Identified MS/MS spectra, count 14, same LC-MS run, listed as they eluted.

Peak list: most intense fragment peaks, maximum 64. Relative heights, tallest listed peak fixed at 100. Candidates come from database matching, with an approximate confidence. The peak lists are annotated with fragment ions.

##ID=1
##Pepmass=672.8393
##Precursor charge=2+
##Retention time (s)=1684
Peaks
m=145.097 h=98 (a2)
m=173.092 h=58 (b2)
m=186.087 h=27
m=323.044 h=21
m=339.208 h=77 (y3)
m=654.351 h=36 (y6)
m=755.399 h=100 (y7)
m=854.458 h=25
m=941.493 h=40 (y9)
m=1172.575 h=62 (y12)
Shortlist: {"TASGSSVTSLDGTR[+6.0201]": 0.90}
Chemical formula: C46[13C]6H91N17O24 | Bonds covered: 5 of 13

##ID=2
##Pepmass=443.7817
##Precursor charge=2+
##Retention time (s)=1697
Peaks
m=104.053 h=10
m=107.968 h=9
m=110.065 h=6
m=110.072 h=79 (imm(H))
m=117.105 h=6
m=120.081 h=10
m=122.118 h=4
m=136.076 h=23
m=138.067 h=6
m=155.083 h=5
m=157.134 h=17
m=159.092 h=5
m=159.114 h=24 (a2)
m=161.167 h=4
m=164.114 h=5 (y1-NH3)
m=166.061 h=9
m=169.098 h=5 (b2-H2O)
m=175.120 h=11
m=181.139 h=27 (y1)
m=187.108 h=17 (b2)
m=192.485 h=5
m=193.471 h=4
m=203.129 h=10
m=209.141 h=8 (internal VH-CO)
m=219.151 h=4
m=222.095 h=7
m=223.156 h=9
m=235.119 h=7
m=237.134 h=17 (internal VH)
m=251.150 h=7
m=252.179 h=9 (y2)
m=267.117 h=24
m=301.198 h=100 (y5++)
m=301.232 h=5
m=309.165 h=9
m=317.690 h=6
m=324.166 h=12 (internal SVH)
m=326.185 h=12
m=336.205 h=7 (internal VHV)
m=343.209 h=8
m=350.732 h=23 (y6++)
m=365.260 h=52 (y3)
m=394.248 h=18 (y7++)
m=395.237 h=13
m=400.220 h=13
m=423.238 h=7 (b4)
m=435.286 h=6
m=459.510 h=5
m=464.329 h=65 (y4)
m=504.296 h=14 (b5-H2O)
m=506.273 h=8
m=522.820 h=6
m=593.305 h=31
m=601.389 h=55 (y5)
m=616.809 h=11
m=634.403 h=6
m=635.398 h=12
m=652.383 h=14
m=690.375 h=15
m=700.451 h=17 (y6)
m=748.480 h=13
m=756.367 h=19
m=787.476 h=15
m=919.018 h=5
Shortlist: {"VSVHVLAR[+6.0201]": 0.99}
Chemical formula: C33[13C]6H69N13O10 | Bonds covered: 7 of 7

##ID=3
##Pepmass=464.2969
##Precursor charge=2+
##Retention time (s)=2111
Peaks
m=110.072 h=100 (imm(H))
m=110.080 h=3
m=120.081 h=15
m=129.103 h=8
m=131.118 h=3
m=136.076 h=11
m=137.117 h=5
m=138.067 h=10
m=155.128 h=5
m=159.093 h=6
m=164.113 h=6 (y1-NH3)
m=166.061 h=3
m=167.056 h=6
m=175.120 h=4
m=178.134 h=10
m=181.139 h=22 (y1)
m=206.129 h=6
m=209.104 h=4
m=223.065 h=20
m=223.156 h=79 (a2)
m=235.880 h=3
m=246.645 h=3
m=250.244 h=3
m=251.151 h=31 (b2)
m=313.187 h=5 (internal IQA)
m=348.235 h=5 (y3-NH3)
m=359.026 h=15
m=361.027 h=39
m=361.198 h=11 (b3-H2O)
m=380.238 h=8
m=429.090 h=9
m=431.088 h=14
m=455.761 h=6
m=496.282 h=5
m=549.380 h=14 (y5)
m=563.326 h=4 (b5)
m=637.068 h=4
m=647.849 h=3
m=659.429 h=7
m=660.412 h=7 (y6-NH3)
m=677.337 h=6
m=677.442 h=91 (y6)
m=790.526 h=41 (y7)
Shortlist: {"HIQALAIR[+6.0201]": 0.99}
Chemical formula: C35[13C]6H72N14O10 | Bonds covered: 5 of 7

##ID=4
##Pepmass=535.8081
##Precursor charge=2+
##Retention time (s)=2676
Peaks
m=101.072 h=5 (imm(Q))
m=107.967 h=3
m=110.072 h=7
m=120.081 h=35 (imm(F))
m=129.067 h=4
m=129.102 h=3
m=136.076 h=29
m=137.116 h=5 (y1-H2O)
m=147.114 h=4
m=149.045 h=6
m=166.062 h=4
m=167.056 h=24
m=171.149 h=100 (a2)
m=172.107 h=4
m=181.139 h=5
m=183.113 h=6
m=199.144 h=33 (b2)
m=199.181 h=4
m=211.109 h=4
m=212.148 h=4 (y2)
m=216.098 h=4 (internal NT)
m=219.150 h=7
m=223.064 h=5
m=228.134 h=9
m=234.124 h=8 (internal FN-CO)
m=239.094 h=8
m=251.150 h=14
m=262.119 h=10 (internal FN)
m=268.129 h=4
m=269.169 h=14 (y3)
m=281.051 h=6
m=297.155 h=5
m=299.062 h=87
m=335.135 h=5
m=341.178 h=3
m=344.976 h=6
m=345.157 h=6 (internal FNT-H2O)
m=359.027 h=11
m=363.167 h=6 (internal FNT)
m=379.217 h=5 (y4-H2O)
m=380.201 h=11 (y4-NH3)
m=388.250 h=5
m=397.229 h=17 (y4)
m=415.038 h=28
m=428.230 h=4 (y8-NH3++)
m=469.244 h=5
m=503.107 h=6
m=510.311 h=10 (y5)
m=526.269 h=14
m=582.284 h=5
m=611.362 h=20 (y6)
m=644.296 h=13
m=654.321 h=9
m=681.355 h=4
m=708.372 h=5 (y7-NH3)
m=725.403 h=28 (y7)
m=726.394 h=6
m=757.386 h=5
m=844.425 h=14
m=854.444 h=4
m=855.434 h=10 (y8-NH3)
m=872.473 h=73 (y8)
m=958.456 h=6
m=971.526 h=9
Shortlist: {"VVFNTLQGGK[+8.0142]": 0.99}
Chemical formula: C42[13C]6H79N11[15N]2O14 | Bonds covered: 7 of 9

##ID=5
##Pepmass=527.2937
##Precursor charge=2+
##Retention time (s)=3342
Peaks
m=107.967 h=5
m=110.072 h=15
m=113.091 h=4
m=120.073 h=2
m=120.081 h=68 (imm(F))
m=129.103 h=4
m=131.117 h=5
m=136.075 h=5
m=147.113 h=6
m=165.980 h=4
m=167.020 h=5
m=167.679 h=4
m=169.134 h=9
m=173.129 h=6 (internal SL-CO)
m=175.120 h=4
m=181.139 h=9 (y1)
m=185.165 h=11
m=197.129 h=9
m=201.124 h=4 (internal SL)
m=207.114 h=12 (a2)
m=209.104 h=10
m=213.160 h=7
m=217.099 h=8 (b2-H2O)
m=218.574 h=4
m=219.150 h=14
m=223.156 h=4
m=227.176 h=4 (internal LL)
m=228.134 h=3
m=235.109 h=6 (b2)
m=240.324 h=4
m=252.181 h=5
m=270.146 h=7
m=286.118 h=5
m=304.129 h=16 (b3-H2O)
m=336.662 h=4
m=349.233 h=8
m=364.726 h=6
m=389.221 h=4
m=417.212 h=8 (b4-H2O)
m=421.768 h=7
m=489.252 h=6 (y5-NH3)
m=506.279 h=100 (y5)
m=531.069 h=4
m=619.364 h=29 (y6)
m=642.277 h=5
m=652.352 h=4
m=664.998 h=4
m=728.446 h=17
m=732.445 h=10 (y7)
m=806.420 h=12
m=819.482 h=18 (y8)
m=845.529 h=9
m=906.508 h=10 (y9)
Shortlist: {"FSSLLPGGNR[+6.0201]": 0.99}
Chemical formula: C40[13C]6H74N14O14 | Bonds covered: 6 of 9

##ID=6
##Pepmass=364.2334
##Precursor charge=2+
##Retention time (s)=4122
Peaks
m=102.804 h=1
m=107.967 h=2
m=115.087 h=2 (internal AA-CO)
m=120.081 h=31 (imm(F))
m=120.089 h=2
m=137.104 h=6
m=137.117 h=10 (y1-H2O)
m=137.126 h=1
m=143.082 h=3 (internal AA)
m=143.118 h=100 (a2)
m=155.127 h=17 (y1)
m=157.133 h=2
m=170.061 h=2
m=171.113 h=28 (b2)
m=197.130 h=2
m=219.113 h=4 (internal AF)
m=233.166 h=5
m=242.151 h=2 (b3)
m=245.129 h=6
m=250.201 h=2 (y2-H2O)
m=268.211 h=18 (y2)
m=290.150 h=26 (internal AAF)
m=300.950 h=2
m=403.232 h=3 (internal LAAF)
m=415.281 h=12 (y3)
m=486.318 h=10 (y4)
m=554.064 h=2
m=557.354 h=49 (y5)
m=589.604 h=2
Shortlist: {"GLAAFLK[+8.0142]": 0.99}
Chemical formula: C29[13C]6H58N6[15N]2O8 | Bonds covered: 5 of 6

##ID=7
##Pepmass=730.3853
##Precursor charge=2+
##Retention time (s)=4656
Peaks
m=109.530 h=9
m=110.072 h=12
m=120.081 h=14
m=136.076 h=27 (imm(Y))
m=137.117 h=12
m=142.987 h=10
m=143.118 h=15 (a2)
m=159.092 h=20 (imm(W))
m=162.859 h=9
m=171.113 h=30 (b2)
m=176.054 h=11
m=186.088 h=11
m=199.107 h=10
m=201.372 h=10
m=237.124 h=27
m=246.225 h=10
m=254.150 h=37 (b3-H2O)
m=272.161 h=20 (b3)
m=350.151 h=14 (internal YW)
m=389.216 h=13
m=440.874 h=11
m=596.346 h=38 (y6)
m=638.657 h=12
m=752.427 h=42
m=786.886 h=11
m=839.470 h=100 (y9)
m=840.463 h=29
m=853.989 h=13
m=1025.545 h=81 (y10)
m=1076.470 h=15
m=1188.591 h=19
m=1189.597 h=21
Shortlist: {"VATYWSGVGLTGSR[+6.0201]": 0.90}
Chemical formula: C59[13C]6H100N18O20 | Bonds covered: 5 of 13

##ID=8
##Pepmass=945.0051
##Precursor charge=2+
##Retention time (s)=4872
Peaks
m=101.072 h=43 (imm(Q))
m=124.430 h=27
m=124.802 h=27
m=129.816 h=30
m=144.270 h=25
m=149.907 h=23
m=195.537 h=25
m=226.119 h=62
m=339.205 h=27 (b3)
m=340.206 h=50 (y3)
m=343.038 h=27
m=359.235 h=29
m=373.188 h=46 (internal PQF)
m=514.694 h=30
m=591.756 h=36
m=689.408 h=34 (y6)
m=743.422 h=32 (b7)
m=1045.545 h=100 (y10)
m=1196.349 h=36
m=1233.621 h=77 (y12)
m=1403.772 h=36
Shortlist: {"LPQFGISTPGSDLHVNAK[+8.0142]": 0.90}
Chemical formula: C78[13C]6H133N21[15N]2O26 | Bonds covered: 6 of 17

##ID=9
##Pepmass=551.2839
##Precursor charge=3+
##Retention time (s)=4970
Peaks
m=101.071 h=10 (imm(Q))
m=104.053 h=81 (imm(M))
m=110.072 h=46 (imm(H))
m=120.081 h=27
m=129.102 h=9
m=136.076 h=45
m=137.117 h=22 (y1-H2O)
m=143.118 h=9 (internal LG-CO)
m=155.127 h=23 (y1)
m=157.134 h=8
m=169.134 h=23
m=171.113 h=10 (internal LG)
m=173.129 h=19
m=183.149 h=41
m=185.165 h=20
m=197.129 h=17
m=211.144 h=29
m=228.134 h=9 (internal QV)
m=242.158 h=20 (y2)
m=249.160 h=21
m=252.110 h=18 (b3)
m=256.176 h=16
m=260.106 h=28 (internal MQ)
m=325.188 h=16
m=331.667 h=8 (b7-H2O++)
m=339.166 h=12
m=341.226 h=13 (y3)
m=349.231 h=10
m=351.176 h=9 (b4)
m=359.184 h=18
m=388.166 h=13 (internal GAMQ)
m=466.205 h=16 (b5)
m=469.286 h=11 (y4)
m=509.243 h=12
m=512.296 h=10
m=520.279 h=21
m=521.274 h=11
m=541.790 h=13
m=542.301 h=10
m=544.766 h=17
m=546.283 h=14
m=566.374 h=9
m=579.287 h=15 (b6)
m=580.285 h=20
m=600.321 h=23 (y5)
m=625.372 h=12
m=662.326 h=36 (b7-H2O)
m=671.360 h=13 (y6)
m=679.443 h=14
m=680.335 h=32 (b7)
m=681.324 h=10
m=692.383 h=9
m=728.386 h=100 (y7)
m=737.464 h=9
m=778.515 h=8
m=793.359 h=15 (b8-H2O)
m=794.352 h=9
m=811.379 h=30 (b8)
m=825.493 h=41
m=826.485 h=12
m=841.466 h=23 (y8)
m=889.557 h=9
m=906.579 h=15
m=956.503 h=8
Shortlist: {"GGHVDLTMLGAMQVSK[+8.0142]": 0.99}
Chemical formula: C63[13C]6H118N18[15N]2O22S2 | Bonds covered: 13 of 15

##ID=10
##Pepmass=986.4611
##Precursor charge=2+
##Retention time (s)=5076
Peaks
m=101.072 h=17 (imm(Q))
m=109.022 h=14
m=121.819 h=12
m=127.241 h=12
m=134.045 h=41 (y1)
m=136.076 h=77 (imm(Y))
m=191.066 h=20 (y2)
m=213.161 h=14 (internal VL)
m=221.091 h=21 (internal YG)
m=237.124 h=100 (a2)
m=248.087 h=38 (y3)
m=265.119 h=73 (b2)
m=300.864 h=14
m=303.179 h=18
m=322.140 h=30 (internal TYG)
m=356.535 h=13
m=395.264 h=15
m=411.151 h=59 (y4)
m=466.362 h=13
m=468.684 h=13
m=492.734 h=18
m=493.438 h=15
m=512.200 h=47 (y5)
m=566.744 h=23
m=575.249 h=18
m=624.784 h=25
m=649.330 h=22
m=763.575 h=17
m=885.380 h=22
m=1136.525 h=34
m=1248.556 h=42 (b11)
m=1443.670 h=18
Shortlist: {"YTPTQQGNMQVLVTYGGD": 0.90}
Chemical formula: C85H130N22O30S | Bonds covered: 7 of 17

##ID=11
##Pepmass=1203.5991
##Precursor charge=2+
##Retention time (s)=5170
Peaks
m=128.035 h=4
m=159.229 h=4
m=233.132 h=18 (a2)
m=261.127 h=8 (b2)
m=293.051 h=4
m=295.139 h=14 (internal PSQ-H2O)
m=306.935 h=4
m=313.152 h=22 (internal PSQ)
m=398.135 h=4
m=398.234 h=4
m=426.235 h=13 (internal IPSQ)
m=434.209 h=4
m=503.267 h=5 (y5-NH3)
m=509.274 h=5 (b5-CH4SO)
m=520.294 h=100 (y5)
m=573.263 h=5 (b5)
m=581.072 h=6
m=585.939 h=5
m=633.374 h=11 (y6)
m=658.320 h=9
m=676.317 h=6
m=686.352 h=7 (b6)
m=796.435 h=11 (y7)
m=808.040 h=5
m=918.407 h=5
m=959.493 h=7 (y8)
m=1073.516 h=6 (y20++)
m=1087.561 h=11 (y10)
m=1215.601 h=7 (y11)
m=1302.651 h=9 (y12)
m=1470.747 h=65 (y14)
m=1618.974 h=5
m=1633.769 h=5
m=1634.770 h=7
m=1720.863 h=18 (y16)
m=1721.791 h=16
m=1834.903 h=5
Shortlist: {"M[+15.9949]IPSQISYPASQGAYYIPGQGR[+6.0201]": 0.99}
Chemical formula: C101[13C]6H162N28O33S | Bonds covered: 11 of 21

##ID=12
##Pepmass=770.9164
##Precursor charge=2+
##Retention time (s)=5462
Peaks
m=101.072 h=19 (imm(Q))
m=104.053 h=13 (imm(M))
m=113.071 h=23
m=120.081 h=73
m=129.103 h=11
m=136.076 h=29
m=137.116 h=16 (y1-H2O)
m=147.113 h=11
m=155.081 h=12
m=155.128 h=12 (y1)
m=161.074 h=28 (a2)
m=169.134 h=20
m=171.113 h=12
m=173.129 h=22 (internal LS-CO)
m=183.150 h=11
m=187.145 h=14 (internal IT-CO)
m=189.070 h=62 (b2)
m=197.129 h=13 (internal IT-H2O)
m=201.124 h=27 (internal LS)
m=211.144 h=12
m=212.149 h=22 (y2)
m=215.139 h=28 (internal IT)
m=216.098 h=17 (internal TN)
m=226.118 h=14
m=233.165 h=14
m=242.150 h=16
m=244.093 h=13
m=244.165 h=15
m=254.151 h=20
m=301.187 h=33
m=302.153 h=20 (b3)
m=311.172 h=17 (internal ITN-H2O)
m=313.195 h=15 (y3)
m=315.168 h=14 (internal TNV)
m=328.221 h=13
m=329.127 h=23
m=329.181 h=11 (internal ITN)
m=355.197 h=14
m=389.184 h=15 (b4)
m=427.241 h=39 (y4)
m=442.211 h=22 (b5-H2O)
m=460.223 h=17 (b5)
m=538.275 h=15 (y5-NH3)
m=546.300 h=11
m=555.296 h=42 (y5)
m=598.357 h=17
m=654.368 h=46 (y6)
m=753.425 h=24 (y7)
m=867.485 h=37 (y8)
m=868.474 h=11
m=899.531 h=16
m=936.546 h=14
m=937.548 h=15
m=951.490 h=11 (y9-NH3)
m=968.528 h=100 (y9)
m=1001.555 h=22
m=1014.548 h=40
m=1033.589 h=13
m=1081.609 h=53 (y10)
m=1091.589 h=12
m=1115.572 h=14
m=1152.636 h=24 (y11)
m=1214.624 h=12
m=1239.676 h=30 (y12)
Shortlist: {"GMLSAITNVVQNTGK[+8.0142]": 0.99}
Chemical formula: C58[13C]6H113N17[15N]2O22S | Bonds covered: 13 of 14

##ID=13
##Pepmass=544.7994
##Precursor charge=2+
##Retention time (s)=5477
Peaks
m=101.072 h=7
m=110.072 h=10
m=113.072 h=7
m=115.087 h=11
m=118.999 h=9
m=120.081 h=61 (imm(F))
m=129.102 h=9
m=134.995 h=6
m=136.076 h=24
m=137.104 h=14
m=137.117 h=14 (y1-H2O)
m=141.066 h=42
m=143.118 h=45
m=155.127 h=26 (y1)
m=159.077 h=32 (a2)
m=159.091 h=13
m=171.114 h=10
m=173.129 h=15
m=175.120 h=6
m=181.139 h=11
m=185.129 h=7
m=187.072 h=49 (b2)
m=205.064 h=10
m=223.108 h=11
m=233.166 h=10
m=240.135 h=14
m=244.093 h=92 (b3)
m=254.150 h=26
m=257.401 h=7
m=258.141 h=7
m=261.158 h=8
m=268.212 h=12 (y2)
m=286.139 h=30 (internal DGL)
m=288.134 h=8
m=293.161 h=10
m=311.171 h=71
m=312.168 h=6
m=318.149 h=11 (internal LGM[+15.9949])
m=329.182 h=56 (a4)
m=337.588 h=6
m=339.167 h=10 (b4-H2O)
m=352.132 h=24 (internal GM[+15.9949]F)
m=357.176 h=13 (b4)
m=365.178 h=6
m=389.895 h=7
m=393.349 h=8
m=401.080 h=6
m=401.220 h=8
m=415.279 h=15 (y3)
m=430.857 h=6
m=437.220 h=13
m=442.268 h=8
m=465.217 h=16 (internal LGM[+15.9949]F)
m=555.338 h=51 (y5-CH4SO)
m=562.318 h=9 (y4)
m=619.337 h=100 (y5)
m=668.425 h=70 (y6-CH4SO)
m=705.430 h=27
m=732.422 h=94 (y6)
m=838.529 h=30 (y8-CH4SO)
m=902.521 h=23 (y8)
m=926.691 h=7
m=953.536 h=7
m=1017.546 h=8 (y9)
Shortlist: {"ADGLLGM[+15.9949]FLK[+8.0142]": 0.99}
Chemical formula: C43[13C]6H81N9[15N]2O14S | Bonds covered: 9 of 9

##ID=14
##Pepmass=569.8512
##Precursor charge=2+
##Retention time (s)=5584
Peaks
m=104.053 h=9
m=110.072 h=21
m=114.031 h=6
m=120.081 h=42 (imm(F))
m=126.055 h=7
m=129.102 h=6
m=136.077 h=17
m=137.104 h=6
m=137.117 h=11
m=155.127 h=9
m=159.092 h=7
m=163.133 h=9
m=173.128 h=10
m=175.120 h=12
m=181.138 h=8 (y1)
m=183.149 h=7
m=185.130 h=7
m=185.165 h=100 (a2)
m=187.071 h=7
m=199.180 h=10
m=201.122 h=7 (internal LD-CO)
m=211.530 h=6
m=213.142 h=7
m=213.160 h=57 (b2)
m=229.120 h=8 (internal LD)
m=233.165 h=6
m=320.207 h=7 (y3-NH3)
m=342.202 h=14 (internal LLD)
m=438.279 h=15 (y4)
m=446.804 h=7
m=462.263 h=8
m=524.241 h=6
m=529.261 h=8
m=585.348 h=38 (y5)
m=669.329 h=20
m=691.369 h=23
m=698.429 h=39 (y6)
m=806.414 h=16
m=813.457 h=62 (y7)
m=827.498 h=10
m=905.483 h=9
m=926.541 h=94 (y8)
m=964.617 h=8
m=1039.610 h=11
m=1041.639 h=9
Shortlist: {"VLLDIFTGVR[+6.0201]": 0.99}
Chemical formula: C47[13C]6H89N13O14 | Bonds covered: 6 of 9

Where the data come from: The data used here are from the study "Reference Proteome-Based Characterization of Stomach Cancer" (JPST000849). Material from Homo sapiens was analysed. The sample: strain: SNU-1; material: cells; health: stomach cancer; fraction: fraction 7. The protease here was trypsin. Fragment spectra were generated by HCD and measured on Q Exactive.